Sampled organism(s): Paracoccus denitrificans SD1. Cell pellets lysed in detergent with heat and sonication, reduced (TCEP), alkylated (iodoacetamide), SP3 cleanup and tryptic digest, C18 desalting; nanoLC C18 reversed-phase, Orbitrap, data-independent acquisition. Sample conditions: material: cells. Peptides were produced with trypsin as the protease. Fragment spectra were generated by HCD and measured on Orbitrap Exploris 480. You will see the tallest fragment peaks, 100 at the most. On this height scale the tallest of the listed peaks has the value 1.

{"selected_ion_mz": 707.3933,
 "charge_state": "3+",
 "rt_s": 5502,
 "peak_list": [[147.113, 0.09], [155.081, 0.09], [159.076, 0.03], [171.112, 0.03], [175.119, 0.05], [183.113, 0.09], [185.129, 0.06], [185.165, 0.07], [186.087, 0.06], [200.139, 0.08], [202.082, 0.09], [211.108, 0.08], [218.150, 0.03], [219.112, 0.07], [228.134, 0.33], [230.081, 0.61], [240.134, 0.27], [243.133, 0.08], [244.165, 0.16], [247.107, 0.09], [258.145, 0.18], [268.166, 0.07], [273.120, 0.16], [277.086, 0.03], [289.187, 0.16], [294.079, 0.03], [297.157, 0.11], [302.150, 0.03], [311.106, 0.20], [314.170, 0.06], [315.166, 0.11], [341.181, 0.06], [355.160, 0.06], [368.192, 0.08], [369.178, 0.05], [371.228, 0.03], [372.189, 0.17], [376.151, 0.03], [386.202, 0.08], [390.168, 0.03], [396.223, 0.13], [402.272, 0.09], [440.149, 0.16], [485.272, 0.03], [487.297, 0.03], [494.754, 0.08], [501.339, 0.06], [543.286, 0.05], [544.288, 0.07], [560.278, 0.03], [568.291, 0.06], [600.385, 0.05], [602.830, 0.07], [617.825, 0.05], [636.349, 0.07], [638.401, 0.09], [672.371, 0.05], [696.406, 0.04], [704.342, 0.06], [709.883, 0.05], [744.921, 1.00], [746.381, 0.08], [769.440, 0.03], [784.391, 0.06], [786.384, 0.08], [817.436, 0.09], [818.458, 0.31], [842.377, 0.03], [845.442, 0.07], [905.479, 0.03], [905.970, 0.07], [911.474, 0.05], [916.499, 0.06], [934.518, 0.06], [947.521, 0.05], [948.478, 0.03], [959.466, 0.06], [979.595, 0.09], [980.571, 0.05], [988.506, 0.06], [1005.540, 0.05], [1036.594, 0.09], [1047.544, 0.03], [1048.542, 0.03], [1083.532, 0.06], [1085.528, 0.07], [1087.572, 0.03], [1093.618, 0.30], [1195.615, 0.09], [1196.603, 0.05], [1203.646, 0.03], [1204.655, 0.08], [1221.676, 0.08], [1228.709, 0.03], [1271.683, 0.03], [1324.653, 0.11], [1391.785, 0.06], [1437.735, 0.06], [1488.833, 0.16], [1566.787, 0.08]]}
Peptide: INSAVFPGLQGGPLMHVIAAK
Est. probability: 0.99
Modified residues: none | Elemental formula: C97H158N26O25S | Calculated mass: 2119.1612 Da | Precursor mass error: -1.5 ppm | Matched intensity: 54% | Backbone bonds with an ion: 16 of 20 | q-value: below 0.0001 | Source protein: Serine hydroxymethyltransferase (glyA, A1B0I7) | Organism: Paracoccus denitrificans
Assigned peaks:
147.11 y1
155.08 internal PG
159.08 internal SA
171.11 internal AV
185.13 internal IA
186.09 internal QG
200.14 a2
202.08 internal NS
211.11 b2-NH3
218.15 y2
228.13 b2
240.13 internal SAV-H2O
258.15 internal SAV
268.17 internal PGL
273.12 internal NSA
289.19 y3
297.16 b3-H2O
302.15 internal FPG
315.17 b3
368.19 b4-H2O
369.18 b4-NH3
372.19 internal NSAV
386.20 b4
396.22 internal PGLQ
402.27 y4
485.27 b5
501.34 y5
602.83 y12-NH3^2
638.40 y6
744.92 y15^2
769.44 y7
818.46 y16^2
916.50 b18^2
1036.59 y10
1093.62 y11
1204.66 y12-NH3
1221.68 y12
1391.79 y14
1488.83 y15